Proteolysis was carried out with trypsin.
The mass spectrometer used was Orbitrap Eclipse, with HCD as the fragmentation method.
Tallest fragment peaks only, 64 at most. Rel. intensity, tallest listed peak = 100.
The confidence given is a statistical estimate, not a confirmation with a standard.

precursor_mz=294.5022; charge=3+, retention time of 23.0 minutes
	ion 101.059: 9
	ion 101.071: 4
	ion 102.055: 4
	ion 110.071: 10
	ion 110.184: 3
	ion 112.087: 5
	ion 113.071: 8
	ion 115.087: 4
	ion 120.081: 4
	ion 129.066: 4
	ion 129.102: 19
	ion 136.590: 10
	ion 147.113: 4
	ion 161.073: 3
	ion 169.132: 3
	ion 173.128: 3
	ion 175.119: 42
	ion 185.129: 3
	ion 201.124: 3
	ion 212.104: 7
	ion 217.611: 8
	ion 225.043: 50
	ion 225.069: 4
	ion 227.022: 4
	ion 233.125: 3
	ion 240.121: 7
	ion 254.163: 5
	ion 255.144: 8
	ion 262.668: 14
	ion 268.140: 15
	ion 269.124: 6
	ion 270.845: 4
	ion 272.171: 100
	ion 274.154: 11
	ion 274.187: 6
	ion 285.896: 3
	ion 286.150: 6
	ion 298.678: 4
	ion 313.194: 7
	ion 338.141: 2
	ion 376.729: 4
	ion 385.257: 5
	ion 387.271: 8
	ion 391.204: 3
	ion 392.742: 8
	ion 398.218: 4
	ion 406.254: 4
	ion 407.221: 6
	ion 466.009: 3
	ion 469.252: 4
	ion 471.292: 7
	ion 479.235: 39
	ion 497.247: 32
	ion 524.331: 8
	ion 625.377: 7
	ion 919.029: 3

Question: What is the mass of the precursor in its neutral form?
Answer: Evaluating 3 × (m/z − 1.00728) gives 880.485 Da.

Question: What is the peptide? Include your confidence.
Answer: ERPNLPR
Est. probability: 0.99

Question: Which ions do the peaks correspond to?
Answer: 175.119 = y(1)+; 272.171 = y(2)+; 136.590 = y(2)++; 385.257 = y(3)+; 298.678 = y(5)++; 376.729 = y(6)++; 286.150 = b(2)+; 497.247 = b(4)+; 254.163 = y(2)-H2O+; 255.144 = y(2)-NH3+; 268.140 = b(2)-H2O+; 269.124 = b(2)-NH3+; 479.235 = b(4)-H2O+; 240.121 = b(4)-H2O++; 102.055 = a(1)+; 469.252 = a(4)+; 212.104 = int. PN; 112.087 = immonium R-NH3

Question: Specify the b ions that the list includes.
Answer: b2 and b4.